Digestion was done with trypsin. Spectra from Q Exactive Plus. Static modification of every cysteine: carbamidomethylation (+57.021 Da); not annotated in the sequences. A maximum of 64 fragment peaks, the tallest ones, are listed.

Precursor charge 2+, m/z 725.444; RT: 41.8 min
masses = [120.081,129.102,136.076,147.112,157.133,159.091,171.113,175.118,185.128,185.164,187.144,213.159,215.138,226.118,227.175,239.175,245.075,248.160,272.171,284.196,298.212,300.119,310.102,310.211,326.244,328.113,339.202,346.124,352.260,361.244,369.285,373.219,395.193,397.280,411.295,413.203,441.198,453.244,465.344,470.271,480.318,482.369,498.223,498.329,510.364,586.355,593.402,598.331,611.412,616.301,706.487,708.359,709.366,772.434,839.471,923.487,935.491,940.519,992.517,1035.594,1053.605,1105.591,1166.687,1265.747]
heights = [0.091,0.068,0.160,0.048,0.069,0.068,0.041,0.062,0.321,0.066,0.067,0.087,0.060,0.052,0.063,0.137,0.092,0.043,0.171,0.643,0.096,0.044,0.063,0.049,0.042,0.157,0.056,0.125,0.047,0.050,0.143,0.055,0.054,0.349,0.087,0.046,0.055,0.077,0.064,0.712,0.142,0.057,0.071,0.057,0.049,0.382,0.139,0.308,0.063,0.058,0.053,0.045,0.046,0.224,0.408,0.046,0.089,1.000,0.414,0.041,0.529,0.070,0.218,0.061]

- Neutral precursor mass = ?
  1448.873 Da, from (m/z − 1.00728) × 2.

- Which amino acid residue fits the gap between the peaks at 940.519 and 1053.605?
  The step is 113.086; leucine or isoleucine (L/I) has residue mass 113.084 and matches it.

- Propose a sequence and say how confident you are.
  1. LAVLLTLQQPPTR: 99%

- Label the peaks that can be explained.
  * 175.118 = y1
* 373.219 = y3
* 470.271 = y4
* 598.331 = y5
* 839.471 = y7
* 940.519 = y8
* 1053.605 = y9
* 1166.687 = y10
* 1265.747 = y11
* 185.128 = b2
* 284.196 = b3
* 397.280 = b4
* 510.364 = b5
* 611.412 = b6
* 453.244 = y4-NH3
* 709.366 = y6-NH3
* 923.487 = y8-NH3
* 1035.594 = y9-H2O
* 593.402 = b6-H2O
* 706.487 = b7-H2O
* 157.133 = a2
* 369.285 = a4
* 482.369 = a5
* 171.113 = internal AV
* 185.164 = internal VL-CO
* 187.144 = internal LT-CO
* 213.159 = internal VL
* 215.138 = internal LT
* 226.118 = internal QP
* 227.175 = internal LL
* 326.244 = internal VLL

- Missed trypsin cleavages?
  The peptide contains none.

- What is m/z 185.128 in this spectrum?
  At m/z 185.128: b2, corresponding to the first 2 residues (LA), charge 1+.